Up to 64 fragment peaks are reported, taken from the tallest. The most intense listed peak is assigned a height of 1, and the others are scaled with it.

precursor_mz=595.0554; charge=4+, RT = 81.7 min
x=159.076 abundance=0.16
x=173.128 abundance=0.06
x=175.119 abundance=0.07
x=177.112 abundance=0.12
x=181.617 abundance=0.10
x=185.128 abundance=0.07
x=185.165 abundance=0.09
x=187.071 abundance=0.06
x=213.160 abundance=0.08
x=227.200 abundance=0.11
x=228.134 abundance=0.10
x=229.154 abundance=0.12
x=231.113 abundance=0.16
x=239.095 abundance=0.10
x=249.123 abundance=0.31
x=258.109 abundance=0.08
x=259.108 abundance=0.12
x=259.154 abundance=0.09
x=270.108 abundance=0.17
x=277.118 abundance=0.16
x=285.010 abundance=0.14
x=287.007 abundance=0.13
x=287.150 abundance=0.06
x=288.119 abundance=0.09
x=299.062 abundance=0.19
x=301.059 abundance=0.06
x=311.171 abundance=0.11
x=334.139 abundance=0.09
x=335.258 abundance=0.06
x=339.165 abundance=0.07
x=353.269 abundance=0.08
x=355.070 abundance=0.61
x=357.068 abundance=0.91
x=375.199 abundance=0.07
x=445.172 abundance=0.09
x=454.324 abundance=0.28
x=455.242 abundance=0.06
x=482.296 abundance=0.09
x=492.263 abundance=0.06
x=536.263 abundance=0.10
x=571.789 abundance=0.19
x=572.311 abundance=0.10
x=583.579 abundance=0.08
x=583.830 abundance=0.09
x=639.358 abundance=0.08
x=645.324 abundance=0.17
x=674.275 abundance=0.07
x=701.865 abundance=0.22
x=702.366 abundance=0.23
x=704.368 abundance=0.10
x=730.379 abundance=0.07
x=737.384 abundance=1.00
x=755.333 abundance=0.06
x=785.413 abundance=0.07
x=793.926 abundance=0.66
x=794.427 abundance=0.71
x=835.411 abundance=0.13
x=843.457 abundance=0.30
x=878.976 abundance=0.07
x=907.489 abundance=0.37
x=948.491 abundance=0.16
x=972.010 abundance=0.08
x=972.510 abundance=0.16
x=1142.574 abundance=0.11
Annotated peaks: y12^2+ = 737.38, y13^2+ isotope = 794.43, y13^2+ = 793.93, y16^2+ = 907.49, y14^2+ = 843.46, y11^2+ isotope = 702.37, y11^2+ = 701.87, y9^2+ = 571.79, y10^2+ = 645.32, b3-18 = 270.11, y8 = 948.49, y17^2+ isotope = 972.51, b2 = 159.08, y7 = 835.41, y9 = 1142.57, GAV internal = 228.13, y6 = 704.37, b3 = 288.12, FEG internal = 334.14, y17^2+ = 972.01, EGA internal = 258.11, y13-17^2+ = 785.41, b7-18 = 674.28, y15^2+ = 878.98, LFH(+57.02) internal = 455.24
Rank 1: GTEFEGAVIALFH(+57.02)LMATRNDK
Estimated confidence: fairly confident, 90%
Mods: carbamidomethylation on H13; Share of listed intensity explained: 50%; Bonds covered: 14 of 20; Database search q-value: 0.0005; Observed mass: 2376.192 Da; Order not fixed by the main ion series: G1-T2, A16-K21

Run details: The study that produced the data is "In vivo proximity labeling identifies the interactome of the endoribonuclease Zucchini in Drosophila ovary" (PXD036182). The sample was taken from Drosophila melanogaster. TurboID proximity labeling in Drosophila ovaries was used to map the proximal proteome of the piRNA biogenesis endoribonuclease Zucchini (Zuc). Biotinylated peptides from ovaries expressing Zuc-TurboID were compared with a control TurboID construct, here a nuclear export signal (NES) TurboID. Conditions of this sample: material: ovary; genotype: transgenic Zucchini-TurboID; treatment: bait: Zucchini-TurboID; extract: streptavidin-enriched biotinylated peptides. Enzyme used for proteolysis: trypsin. MS/MS on Orbitrap Eclipse, fragmentation by HCD.